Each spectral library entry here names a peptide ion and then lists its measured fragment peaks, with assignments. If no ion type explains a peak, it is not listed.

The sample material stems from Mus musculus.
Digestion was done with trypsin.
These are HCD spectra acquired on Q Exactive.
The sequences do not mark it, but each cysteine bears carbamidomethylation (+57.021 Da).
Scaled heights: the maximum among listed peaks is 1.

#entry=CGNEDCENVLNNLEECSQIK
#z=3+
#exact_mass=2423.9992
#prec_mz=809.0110
Ion m/z, relative abundance, ion
200.140, 0.07, int LN-CO
228.135, 0.20, int LN
229.094, 0.15, int NN
244.093, 0.13, int NE
260.198, 0.13, y2
301.116, 0.13, int GNE
332.103, 0.18, b3
342.179, 0.14, int LNN
376.129, 0.11, int CSQ
461.145, 0.18, b4
475.290, 0.25, y4
576.174, 0.27, b5
635.320, 0.38, y5
736.203, 0.13, b6
746.354, 0.12, y6-H2O
764.361, 0.55, y6
865.248, 0.21, b7
875.395, 0.16, y7-H2O
893.404, 1.00, y7
962.274, 0.15, b8-NH3
979.289, 0.50, b8
1006.486, 0.31, y8
1060.344, 0.06, b9-H2O
1061.329, 0.29, b9-NH3
1078.354, 0.49, b9
1120.535, 0.30, y9
1174.418, 0.07, b10-NH3
1217.543, 0.23, y10-NH3
1234.581, 0.55, y10
1330.635, 0.15, y11-NH3
1347.670, 0.23, y11
//
Confidence in the match: high